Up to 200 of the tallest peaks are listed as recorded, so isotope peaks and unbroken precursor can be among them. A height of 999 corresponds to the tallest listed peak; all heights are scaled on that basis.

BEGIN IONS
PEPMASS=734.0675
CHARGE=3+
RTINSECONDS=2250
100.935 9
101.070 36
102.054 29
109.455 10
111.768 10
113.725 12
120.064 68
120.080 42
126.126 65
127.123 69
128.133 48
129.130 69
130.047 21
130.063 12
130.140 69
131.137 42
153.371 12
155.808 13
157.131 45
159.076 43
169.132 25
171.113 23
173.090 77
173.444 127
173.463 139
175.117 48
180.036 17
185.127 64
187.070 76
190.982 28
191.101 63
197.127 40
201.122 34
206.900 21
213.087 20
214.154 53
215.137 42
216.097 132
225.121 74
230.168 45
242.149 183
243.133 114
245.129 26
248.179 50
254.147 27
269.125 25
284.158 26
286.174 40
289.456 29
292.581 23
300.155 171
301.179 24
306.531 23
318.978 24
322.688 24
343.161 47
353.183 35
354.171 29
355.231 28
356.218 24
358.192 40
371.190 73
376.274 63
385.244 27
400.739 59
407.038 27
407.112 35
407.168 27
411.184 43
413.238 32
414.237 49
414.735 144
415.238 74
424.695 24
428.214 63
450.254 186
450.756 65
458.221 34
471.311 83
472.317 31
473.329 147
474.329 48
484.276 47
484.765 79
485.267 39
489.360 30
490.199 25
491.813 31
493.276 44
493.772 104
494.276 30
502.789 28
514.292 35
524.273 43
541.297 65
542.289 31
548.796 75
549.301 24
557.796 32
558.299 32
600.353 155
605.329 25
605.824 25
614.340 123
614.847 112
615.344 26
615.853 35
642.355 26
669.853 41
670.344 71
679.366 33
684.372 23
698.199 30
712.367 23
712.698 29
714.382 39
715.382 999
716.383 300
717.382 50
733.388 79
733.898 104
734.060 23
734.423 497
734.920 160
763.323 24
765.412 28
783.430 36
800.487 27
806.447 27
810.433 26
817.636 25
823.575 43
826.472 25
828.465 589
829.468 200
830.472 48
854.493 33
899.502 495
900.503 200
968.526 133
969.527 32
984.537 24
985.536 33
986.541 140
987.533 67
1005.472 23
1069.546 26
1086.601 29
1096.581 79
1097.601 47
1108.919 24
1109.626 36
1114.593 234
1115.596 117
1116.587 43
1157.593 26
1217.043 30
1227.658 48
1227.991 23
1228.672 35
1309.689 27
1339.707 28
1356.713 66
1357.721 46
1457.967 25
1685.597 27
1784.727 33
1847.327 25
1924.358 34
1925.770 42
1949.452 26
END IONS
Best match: (+229.16)-QLEDIASQLELGEIQLAT
Assignment confidence: very high, 99%
Elemental formula: C93[13C]4H163N22[15N]O34; Precursor error: -1.4 ppm; Cleavages seen: 11 of 17; From protein: ATP synthase subunit delta, chloroplastic (ATPD, Q9SSS9); Protein positions: 217-234; Species: Arabidopsis thaliana; Observed mass: 2199.181 Da
Ion assignments: 120.064 is y1 +T | 191.101 is y2 +A | 1086.601 is y10 | 471.311 is b2 +(+229.16)-QL | 600.353 is b3 +E | 715.382 is b4 +D | 828.465 is b5 +I | 899.502 is b6 +A | 986.541 is b7 +S | 1114.593 is b8 +Q | 1227.658 is b9 +L | 1356.713 is b10 +E | 102.054 is y1-H2O | 173.090 is y2-H2O | 286.174 is y3-H2O | 414.237 is y4-H2O | 826.472 is y8-H2O | 968.526 is b7-H2O | 1096.581 is b8-H2O | 1339.707 is b10-NH3 | 157.131 is int. IA-CO | 159.076 is int. AS | 171.113 is int. LG | 185.127 is int. IA | 187.070 is int. GE | 214.154 is int. QL-CO | 215.137 is int. LE-CO | 216.097 is int. SQ | 225.121 is int. LE-H2O | 242.149 is int. QL | 243.133 is int. LE | 300.155 is int. DIA | 353.183 is int. QLE-H2O | 355.231 is int. IQL | 356.218 is int. LEL | 371.190 is int. QLE | 413.238 is int. LELG | 428.214 is int. GEIQ | 458.221 is int. SQLE | 484.276 is int. QLEL | 101.070 is immonium Q | 230.168 is whole tag | 126.126 is tag reporter | 127.123 is tag reporter | 128.133 is tag reporter | 129.130 is tag reporter | 130.140 is tag reporter | 131.137 is tag reporter | 472.317 is b2 M+1 | 716.383 is b4 M+1 | 717.382 is b4 M+2 | 829.468 is b5 M+1 | 830.472 is b5 M+2 | 900.503 is b6 M+1 | 969.527 is b7-H2O M+1 | 1115.596 is b8 M+1 | 1228.672 is b9 M+1 | 1357.721 is b10 M+1

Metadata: Sample from Arabidopsis thaliana. Proteolysis: trypsin. Fragmentation: HCD; instrument: Q Exactive.